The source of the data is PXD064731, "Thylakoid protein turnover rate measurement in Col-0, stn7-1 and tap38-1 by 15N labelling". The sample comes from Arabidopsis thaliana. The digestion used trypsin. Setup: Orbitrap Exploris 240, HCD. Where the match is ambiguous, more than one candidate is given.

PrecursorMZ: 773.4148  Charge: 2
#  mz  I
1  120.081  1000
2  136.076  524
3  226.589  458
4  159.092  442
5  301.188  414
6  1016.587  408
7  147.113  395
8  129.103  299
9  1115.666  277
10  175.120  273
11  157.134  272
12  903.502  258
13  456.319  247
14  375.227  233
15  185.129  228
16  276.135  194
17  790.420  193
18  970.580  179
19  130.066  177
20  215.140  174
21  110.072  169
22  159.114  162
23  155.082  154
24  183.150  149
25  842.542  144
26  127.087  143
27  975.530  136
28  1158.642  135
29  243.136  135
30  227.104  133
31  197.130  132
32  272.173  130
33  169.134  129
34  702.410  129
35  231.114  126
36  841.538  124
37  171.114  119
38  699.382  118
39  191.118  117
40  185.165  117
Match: GSTGQVLLQ(deam)LLEMR
Probability correct: 70%
Peak annotations: 175.12: y1, 790.42: y6, 903.50: y7, 1016.59: y8, 1115.67: y9